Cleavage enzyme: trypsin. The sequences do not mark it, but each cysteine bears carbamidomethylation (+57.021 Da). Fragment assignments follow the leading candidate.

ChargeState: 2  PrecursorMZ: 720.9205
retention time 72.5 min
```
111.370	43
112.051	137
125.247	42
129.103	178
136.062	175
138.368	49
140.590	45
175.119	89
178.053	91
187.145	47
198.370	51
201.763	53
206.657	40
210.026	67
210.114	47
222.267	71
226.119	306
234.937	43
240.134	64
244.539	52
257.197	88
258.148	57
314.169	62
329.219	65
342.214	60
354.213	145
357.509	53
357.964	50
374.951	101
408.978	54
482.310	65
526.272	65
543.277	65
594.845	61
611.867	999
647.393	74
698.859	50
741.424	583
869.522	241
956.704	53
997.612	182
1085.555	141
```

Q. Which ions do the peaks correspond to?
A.
ion	m/z
y1 +R	175.119
y6	741.424
y7 +K	869.522
y8 +K	997.612
y10²⁺ +PQ	611.867
y11²⁺ +A	647.393
PQ internal	226.119
KK internal	257.197
PQK internal	354.213
PQKK internal	482.310

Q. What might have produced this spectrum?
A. FAPQKKPVQIER (confident)

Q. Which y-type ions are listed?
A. y1, y6, y7, y8, y10 and y11.